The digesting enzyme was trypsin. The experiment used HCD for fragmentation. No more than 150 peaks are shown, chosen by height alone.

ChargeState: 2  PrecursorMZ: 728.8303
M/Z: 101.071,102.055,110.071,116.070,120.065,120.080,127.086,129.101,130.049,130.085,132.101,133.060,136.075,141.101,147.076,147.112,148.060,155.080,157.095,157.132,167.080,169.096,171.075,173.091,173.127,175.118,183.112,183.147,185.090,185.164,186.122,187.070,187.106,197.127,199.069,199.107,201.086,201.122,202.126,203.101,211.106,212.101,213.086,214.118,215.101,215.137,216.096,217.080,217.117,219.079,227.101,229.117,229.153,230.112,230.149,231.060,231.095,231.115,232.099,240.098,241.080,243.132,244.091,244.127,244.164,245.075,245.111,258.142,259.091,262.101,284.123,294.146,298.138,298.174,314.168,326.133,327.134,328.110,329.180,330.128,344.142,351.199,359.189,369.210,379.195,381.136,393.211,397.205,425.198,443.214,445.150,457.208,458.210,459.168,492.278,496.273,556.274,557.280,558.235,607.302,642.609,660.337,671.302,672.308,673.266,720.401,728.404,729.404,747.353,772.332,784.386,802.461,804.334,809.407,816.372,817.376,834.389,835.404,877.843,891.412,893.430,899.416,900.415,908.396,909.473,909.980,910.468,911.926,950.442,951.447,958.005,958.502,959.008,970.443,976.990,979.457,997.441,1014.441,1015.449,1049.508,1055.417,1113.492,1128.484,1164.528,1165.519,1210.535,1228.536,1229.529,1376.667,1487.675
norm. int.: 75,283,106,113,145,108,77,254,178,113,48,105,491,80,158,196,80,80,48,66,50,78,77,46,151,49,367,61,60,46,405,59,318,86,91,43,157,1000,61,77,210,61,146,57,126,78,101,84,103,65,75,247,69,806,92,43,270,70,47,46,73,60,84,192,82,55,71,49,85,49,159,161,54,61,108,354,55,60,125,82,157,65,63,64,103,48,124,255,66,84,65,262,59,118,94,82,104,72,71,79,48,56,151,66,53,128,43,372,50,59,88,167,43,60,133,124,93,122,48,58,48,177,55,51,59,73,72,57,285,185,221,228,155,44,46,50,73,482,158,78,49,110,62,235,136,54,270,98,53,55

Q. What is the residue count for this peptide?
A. Length: 12 residues.

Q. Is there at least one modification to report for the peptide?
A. Yes, the peptide bears oxidation on M11.

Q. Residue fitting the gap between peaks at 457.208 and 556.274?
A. The spacing comes out at 99.066. That corresponds to valine (V), residue mass 99.068.

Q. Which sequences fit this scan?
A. EVDVDDLDVYM[+15.9949]K, very strong, 99%

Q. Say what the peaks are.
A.
a1	102.055
y1-18	129.101
y1-17	130.085
imm(Y)	136.075
y1	147.112
a2	201.122
a2 iso1	202.126
b2-18	211.106
b2	229.117
y2-64	230.149
y2	294.146
internal-VDV	314.168
b3-18	326.133
b3-18 iso1	327.134
internal-DVD	330.128
b3	344.142
y3-64	393.211
b4-18	425.198
b4	443.214
internal-DVDD	445.150
y3	457.208
y3 iso1	458.210
internal-DDLD	459.168
y4-64	492.278
y4	556.274
y4 iso1	557.280
b5	558.235
y5-64	607.302
y5	671.302
y5 iso1	672.308
b6	673.266
y6	784.386
y7	899.416
y7 iso1	900.415
y8-64	950.442
y8-64 iso1	951.447
y8	1014.441
y8 iso1	1015.449
y9-64	1049.508
y9	1113.492
y10-64	1164.528
y10-18	1210.535
y10	1228.536
y10 iso1	1229.529

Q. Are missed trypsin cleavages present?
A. It has none.

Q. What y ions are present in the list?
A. y1, y2, y3, y4, y5, y6, y7, y8, y9 and y10.